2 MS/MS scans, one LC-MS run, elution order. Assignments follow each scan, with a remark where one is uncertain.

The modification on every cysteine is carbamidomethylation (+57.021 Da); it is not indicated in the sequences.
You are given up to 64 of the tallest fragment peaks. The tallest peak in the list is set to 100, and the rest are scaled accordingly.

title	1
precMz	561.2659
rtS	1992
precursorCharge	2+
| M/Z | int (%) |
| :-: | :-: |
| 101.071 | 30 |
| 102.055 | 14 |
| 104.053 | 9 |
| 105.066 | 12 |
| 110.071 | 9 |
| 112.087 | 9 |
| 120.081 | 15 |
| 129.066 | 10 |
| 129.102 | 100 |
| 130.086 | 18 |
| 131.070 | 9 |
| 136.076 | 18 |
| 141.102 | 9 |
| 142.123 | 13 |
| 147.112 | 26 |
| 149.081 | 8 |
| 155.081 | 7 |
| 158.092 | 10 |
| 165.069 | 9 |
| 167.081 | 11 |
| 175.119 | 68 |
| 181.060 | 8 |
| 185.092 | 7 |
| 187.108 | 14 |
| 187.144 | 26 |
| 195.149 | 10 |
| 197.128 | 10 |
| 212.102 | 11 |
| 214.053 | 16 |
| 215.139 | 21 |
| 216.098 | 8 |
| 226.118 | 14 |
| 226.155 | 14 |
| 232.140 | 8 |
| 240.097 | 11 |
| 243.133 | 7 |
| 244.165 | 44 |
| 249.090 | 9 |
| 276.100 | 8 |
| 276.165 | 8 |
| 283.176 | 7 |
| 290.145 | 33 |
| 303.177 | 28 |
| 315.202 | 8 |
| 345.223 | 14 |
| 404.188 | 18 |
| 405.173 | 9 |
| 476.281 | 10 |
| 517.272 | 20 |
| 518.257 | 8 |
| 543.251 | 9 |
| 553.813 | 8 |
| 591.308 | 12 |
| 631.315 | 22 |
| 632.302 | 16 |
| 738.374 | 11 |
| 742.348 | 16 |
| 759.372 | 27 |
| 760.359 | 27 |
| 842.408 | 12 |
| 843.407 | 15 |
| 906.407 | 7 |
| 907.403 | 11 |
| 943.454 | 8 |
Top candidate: ITM(ox)QN(deam)LNDR
Confidence: speculative
Lower-ranked matches: ITM(ox)QNLN(deam)DR (speculative); ITM(ox)QNLNDR picked at isotope +1 (speculative); ITM(ox)Q(deam)NLNDR (speculative)
Neutral mass: 1120.517 Da
Annotation for the leading candidate: 101.071 (imm Q), 104.053 (imm M), 112.087 (imm R-NH3), 158.092 (y1-NH3), 175.119 (y1), 187.144 (a2), 197.128 (b2-H2O), 215.139 (b2), 290.145 (y2), 404.188 (y3), 517.272 (y4), 632.302 (y5), 742.348 (y6-H2O), 760.359 (y6)

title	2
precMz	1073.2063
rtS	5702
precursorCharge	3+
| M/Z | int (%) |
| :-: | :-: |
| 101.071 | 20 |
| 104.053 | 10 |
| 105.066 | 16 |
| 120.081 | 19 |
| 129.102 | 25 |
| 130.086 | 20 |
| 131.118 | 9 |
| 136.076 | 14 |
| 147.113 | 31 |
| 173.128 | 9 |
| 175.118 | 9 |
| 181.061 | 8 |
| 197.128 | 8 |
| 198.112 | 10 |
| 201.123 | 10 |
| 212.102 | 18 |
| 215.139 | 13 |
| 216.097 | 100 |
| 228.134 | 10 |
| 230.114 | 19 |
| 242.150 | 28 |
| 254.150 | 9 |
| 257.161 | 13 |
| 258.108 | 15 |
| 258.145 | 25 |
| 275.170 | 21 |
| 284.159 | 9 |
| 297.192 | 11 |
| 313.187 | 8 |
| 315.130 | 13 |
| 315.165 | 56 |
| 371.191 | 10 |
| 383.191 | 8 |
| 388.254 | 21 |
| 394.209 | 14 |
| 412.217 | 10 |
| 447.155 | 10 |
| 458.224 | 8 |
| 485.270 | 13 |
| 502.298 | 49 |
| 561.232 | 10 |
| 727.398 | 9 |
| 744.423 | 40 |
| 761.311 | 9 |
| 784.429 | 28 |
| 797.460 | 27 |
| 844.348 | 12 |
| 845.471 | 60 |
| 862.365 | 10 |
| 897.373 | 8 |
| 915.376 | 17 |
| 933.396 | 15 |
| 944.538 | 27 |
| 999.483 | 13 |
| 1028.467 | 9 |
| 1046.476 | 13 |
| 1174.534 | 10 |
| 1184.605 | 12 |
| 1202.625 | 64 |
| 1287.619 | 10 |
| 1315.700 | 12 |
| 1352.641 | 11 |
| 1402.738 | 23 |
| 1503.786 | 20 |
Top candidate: SQVMDEATALQLQEGLTSIEEVTK(glut)NLQK
Confidence: good
Mods: glutarylation on K24
Monoisotopic mass: 3216.6072 Da
Bonds covered: 20 of 27
Source protein: Plectin (Plec, Q9QXS1)
Species: Mus musculus
Neutral mass: 3216.597 Da
Annotation: 101.071 (imm Q), 104.053 (imm M), 129.102 (y1-H2O), 130.086 (y1-NH3), 147.113 (y1), 173.128 (int SI-CO), 197.128 (int LT-H2O), 201.123 (int SI), 215.139 (int LT), 216.097 (b2), 228.134 (int QV), 230.114 (int QE-CO), 242.150 (int LQ), 257.161 (y2-H2O), 258.108 (int QE), 258.145 (y2-NH3), 275.170 (y2), 313.187 (int ALQ), 315.130 (int QEG), 315.165 (b3), 371.191 (int LQE), 388.254 (y3), 447.155 (int MDEA), 458.224 (int TK(glut)N), 485.270 (y4-NH3), 502.298 (y4), 561.232 (b5), 727.398 (y5-NH3), 744.423 (y5), 761.311 (b7), 844.348 (b8-H2O), 845.471 (y6), 862.365 (b8), 933.396 (b9), 944.538 (y7), 1028.467 (b10-H2O), 1046.476 (b10), 1174.534 (b11), 1184.605 (y9-H2O), 1202.625 (y9), 1287.619 (b12), 1315.700 (y10), 1402.738 (y11), 1503.786 (y12)

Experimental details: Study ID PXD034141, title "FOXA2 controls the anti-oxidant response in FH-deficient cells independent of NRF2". Origin (species): Mus musculus. The sample: strain: Fh1-/- clone 1 cell line; material: cells; genotype: Fh1 knockout; time: 48 hours culture; extract: RIME immunoprecipitation, on-bead tryptic digest. For digestion, trypsin was used. Spectra were recorded on Q Exactive HF using HCD fragmentation.